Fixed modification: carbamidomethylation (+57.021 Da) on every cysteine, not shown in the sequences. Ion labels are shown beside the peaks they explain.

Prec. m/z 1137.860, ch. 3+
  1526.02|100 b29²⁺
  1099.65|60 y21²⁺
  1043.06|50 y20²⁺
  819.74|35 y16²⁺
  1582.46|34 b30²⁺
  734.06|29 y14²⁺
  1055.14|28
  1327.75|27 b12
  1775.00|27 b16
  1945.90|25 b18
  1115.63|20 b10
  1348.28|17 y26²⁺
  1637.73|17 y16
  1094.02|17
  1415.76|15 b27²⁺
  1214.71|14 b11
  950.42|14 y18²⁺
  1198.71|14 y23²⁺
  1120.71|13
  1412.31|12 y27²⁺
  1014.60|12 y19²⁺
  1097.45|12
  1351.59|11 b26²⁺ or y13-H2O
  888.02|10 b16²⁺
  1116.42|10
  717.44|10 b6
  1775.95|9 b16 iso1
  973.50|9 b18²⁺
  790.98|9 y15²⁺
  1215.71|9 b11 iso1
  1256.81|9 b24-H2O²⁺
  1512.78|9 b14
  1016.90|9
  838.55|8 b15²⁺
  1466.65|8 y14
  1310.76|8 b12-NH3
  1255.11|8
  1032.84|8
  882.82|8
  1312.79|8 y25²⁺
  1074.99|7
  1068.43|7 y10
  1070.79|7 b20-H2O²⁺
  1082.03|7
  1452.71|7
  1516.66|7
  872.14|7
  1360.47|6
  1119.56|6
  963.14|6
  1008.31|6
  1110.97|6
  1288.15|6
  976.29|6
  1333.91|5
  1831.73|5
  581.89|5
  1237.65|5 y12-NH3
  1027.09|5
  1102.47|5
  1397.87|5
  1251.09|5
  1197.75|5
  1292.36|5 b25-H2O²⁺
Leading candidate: CISEVQANNVVLGQYVGNPDGEGEATKGYLDD, near certain, 99%
Molecular formula: C144H223N39O55S | Cleavages seen: 17 of 31 | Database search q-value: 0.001

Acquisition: Organism: Homo sapiens. Conditions of this sample: strain: HEK293T; material: Flag-immunopurified G6PD from cells; genotype: G6PD site-specific acetyl-lysine K408; extract: in-gel trypsin digest of G6PD band. The sample was digested using trypsin. The instrument in this experiment was LTQ Orbitrap; ions were fragmented by CID. Fragment m/z values are accurate only to about 0.5.